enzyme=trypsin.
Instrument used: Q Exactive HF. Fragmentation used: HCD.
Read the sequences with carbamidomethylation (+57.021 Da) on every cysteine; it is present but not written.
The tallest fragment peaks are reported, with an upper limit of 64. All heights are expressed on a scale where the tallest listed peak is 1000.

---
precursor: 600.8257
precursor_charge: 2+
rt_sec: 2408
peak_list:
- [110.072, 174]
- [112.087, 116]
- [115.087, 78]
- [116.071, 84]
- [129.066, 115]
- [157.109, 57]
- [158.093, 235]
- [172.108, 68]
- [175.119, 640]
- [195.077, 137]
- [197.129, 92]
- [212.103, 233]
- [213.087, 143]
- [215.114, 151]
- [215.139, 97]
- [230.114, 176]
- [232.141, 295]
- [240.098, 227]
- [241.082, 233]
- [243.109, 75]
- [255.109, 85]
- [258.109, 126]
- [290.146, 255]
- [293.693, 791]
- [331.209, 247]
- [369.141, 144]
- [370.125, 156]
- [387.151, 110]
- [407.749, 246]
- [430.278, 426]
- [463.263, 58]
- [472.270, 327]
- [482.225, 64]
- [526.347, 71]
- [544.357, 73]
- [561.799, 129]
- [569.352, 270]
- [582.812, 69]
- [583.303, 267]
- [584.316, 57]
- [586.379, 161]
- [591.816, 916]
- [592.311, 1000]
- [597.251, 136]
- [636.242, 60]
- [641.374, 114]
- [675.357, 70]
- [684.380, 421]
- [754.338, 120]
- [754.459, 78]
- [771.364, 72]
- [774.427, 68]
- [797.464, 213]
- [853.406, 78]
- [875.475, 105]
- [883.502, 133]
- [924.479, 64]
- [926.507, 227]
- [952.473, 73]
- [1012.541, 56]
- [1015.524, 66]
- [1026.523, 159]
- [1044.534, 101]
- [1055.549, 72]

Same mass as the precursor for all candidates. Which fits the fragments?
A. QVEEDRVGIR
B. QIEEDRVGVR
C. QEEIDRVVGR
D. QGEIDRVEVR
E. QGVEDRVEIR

C.

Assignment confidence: probable, 90%
Annotation: Imm-R-NH3 at 112.087 | y(1)-H2O at 157.109 | y(1)-NH3 at 158.093 | y(1) at 175.119 | y(2)-NH3 at 215.114 | a(2) at 230.114 | y(2) at 232.141 | b(2)-H2O at 240.098 | b(2)-NH3 at 241.082 | b(2) at 258.109 | y(5)^2 at 293.693 | y(3) at 331.209 | b(3)-H2O at 369.141 | b(3)-NH3 at 370.125 | b(3) at 387.151 | y(7)^2 at 407.749 | y(4) at 430.278 | y(8)-H2O^2 at 463.263 | y(8)^2 at 472.270 | b(4)-H2O at 482.225 | y(5)-NH3 at 569.352 | y(5) at 586.379 | precursor-H2O^2 at 591.816 | precursor-NH3^2 at 592.311 | b(5)-H2O at 597.251 | y(6)-NH3 at 684.380 | b(6)-NH3 at 754.338 | b(6) at 771.364 | y(7)-NH3 at 797.464 | b(7)-NH3 at 853.406 | y(8)-NH3 at 926.507 | b(8)-NH3 at 952.473 | b(9) at 1026.523 | y(9)-NH3 at 1055.549